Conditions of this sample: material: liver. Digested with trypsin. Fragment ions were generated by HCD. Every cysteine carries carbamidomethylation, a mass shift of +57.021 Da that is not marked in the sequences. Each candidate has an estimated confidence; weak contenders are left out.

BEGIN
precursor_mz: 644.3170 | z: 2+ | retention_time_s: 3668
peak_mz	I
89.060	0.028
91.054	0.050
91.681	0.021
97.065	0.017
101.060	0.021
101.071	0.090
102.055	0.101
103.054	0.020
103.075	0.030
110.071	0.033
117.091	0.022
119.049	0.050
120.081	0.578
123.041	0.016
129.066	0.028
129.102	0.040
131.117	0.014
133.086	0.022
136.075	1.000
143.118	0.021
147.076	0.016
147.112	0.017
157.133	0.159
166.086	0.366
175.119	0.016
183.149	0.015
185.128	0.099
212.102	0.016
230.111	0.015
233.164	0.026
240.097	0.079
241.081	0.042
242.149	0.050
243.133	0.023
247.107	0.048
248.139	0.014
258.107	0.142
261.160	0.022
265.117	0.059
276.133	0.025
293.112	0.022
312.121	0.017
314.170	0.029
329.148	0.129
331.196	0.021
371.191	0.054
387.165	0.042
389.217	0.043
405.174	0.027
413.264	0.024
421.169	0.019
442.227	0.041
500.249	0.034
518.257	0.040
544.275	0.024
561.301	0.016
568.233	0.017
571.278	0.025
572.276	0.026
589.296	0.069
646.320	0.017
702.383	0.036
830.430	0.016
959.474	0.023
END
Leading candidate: ALEQFLQEYF - near certain
Modifications: none
Chemical formula: C62H86N12O18
Error: +0.9 ppm
Cleavages seen: 8 of 9
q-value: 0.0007
Specificity: one end was not made by the enzyme
Residues whose order the peaks leave open: A1-L2
Peak assignments:
101.071 immonium Q
102.055 immonium E
120.081 immonium F
136.075 immonium Y
157.133 a2
166.086 y1
185.128 b2
230.111 internal EQ-CO
233.164 internal FL-CO
240.097 internal EQ-H2O
242.149 internal LQ
243.133 internal LE
248.139 internal QF-CO
258.107 internal EQ
261.160 internal FL
265.117 internal EY-CO
276.133 internal QF
293.112 internal EY
314.170 b3
329.148 y2
371.191 internal LEQ
387.165 internal EQF-H2O
389.217 internal QFL
405.174 internal EQF
421.169 internal QEY
442.227 b4
518.257 internal LEQF
561.301 a5
568.233 y4-H2O
589.296 b5
702.383 b6
830.430 b7
959.474 b8